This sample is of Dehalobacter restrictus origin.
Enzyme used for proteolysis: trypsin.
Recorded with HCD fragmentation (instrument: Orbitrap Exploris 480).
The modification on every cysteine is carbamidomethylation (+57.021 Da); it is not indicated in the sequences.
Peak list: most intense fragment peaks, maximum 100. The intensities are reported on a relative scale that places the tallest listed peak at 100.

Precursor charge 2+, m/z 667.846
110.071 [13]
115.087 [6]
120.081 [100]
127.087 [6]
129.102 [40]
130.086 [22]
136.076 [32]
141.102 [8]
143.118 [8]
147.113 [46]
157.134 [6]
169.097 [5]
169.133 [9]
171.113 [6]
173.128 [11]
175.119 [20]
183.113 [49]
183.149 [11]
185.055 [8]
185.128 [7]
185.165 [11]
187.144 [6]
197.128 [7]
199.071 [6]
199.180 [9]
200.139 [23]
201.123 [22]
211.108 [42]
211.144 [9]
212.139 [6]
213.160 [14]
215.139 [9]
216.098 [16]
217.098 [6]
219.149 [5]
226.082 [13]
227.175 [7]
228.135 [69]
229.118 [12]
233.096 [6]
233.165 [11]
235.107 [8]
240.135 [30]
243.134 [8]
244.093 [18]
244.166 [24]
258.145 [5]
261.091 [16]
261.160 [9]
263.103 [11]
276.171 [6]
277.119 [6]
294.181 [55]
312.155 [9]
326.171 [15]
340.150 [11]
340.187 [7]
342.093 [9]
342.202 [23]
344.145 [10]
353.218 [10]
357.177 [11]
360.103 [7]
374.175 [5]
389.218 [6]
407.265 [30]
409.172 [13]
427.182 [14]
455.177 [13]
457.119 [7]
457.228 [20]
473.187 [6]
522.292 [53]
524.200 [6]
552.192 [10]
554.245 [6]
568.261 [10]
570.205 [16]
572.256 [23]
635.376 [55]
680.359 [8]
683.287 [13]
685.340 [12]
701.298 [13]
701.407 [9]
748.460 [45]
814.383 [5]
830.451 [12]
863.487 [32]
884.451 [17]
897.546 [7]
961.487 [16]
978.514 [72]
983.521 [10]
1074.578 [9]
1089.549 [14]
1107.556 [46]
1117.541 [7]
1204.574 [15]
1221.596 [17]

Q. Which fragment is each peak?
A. 147.113 y1; 294.181 y2; 407.265 y3; 522.292 y4; 635.376 y5; 748.460 y6; 863.487 y7; 978.514 y8; 1107.556 y9; 1221.596 y10; 228.135 b2; 357.177 b3; 129.102 y1-H2O; 130.086 y1-NH3; 276.171 y2-H2O; 961.487 y8-NH3; 1089.549 y9-H2O; 1204.574 y10-NH3; 211.108 b2-NH3; 340.150 b3-NH3; 455.177 b4-NH3; 570.205 b5-NH3; 683.287 b6-NH3; 200.139 a2; 199.180 internal IL-CO; 201.123 internal DI-CO; 216.098 internal NE-CO; 226.082 internal NE-H2O; 227.175 internal IL; 229.118 internal DI; 233.165 internal IF-CO; 244.093 internal NE; 261.160 internal IF; 342.093 internal EN(deam)D-H2O; 342.202 internal DIL; 344.145 internal N(deam)DI; 360.103 internal EN(deam)D; 457.228 internal N(deam)DIL; 473.187 internal EN(deam)DI; 120.081 immonium F

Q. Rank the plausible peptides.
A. LNEN(deam)DILDIFK (0.99)

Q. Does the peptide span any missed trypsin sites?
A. There are none.

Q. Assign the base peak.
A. The m/z 120.081 peak is immonium F, meaning the immonium ion of phenylalanine.

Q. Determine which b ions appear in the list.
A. b2 and b3.

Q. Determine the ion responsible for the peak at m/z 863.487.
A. At m/z 863.487 the ion is y7, which denotes the last 7 residues (DILDIFK), charge 1+.